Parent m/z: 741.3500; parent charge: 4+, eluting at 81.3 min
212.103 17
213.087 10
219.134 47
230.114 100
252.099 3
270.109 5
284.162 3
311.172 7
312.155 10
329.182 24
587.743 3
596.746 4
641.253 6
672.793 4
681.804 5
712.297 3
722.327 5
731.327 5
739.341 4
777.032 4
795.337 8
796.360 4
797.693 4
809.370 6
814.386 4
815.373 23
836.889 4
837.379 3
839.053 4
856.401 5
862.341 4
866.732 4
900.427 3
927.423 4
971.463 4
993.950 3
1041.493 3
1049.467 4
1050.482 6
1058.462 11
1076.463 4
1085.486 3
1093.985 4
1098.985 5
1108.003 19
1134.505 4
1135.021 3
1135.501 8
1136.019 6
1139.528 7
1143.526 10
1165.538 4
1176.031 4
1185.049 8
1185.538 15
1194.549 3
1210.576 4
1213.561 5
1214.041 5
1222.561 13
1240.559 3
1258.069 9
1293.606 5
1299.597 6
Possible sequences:
#1 TQVEDEDHHTIGVQTIHGTTEDATQTV (prob. 0.90)
Modifications: none
Theoretical neutral mass: 2961.3588 Da
Explained intensity: 60%
Backbone bonds with an ion: 9 of 26
Neutral mass: 2961.371 Da
Matched peaks: b2-H2O 212.10 | b2-NH3 213.09 | y2 219.13 | b2 230.11 | b3-H2O 311.17 | b3-NH3 312.16 | b3 329.18 | b10-H2O^2 587.74 | b10^2 596.75 | b12-H2O^2 672.79 | b12^2 681.80 | b13-H2O^2 722.33 | b13^2 731.33 | b21^3 777.03 | b22^3 815.37 | b15-H2O^2 836.89 | b15-NH3^2 837.38 | b23^3 839.05 | b19-NH3^2 1041.49 | b22-H2O^2 1213.56 | b22-NH3^2 1214.04 | b22^2 1222.56 | b23^2 1258.07 | b24-H2O^2 1299.60

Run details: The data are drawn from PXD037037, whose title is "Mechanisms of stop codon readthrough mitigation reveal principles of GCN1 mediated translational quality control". The study's record names Caenorhabditis elegans and Homo sapiens. Protein cleavage by trypsin. Instrument: Q Exactive HF; fragmentation: HCD.